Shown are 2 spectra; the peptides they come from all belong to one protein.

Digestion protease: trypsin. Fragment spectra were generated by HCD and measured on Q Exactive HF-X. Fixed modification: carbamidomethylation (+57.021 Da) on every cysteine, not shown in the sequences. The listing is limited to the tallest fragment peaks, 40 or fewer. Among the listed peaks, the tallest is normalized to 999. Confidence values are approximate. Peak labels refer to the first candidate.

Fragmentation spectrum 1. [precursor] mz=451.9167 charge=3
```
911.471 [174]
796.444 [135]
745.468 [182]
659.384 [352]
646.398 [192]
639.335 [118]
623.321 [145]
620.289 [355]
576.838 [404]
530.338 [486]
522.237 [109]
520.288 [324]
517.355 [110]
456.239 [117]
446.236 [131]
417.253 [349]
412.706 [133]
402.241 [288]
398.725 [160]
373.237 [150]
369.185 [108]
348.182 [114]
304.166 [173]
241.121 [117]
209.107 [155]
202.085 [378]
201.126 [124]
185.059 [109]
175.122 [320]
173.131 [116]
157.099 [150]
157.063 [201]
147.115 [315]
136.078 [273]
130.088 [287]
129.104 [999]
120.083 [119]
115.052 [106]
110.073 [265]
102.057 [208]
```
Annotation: {"175.12": "y(1) +R", "304.17": "y(2) +E", "417.25": "y(3) +I", "530.34": "y(4) +L", "659.38": "y(5) +E", "796.44": "y(6) +H", "398.73": "y(6) 2+", "911.47": "y(7) +D", "456.24": "y(7) 2+", "520.29": "y(8) 2+ +K", "202.09": "b(2) +SN", "348.18": "b(6) 2+", "412.71": "b(7) 2+ +E", "185.06": "b(2)-NH3", "446.24": "precursor-NH3 3+", "102.06": "imm(E)", "110.07": "imm(H)"}
Match: SNLKDHELIER (prob. 99%)

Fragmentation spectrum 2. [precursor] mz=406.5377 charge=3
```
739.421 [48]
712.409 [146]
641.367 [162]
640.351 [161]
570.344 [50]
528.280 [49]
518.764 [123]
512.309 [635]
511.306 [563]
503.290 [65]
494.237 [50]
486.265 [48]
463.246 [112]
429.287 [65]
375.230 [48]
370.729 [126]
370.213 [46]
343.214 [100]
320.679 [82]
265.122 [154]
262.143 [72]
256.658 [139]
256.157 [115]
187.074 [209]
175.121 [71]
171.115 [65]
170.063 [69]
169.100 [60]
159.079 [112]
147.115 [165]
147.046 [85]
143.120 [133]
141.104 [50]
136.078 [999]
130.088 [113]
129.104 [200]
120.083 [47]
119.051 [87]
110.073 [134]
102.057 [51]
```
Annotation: {"147.12": "y(1) +K", "262.14": "y(2) +D", "375.23": "y(3) +L", "503.29": "y(4) +Q", "640.35": "y(5) +H", "320.68": "y(5) 2+", "739.42": "y(6) +V", "370.21": "y(6) 2+", "463.25": "y(8) 2+ +DA", "129.10": "y(1)-H2O", "130.09": "y(1)-NH3", "486.27": "y(4)-NH3", "518.76": "y(9)-H2O 2+", "265.12": "a(2)", "143.12": "internal AV-CO", "159.08": "internal DA-CO", "171.12": "internal AV", "187.07": "internal DA", "102.06": "imm(E)", "110.07": "imm(H)", "136.08": "imm(Y)"}
Match: YEDAVHQLDK (prob. 99%)

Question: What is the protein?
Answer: Endonuclease MutS2 (mutSB, A0A1D2L830, Brochothrix thermosphacta).

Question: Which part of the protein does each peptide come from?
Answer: SNLKDHELIER (603-613), YEDAVHQLDK (716-725).

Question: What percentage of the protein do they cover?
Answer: Residues covered: 21; residues in the protein: 784; coverage: 3%.